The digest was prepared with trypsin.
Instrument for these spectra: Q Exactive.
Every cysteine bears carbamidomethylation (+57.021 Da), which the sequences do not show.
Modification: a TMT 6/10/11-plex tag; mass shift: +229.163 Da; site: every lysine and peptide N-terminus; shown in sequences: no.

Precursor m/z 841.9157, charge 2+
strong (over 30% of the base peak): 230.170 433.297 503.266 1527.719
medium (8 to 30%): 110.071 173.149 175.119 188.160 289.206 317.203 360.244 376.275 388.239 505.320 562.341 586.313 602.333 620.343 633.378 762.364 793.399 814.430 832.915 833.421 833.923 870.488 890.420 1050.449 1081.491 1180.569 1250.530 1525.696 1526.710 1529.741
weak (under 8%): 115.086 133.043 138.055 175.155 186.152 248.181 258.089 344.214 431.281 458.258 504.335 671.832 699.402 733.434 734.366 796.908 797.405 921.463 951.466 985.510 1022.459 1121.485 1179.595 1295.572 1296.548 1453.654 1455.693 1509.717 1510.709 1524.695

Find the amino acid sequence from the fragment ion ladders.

The precursor ion at m/z 841.9157 carries charge 2+, so its neutral mass is 1681.817 Da.

The y series goes from the C-terminus, and its starting value is water plus a proton (19.018):
y1 376.275: +357.257 = K(+229.16)
y2 433.297: +57.022 = G
y3 562.341: +129.044 = E
y4 633.378: +71.037 = A
y5 793.399: +160.021 = C(+57.02)
y6 921.463: +128.064 = Q
y7 1081.491: +160.028 = C(+57.02)
y8 1180.569: +99.078 = V
From the final y ion to the full peptide (MH+): 502.26 = perhaps S + W, after taking off the terminal +229.16 (order unknown)

The b-ion series, read from the N-terminus, with a start of 1.007 (one proton):
b1 317.203: +316.196 = S with the terminal +229.16
b2 388.239: +71.036 = A
b3 503.266: +115.027 = D
b4 602.333: +99.067 = V
b5 762.364: +160.031 = C(+57.02)
b6 890.420: +128.056 = Q
b7 1050.449: +160.029 = C(+57.02)
b8 1121.485: +71.036 = A
b9 1250.530: +129.045 = E
Remaining mass between the last b ion and MH+ - H2O: 414.28 = perhaps G + K(+229.16) (order unknown)

Sequence matched: SADVCQCAEGK (theoretical mass 1681.817 Da).

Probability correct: 99%
Explained peaks: C(cam) immonium at 133.043, whole tag at 230.170, a1 at 289.206, b1 at 317.203, a2 at 360.244, y1 at 376.275, b2 at 388.239, y2 at 433.297, b3 at 503.266, y3 at 562.341, b4 at 602.333, y4 at 633.378, a5 at 734.366, b5 at 762.364, y5 at 793.399, precursor-H2O++ at 832.915, precursor-H2O++ M+1 at 833.421, precursor-H2O++ M+2 at 833.923, b6 at 890.420, y6 at 921.463, a7 at 1022.459, b7 at 1050.449, y7 at 1081.491, b8 at 1121.485, y8 at 1180.569, b9 at 1250.530, y9 at 1295.572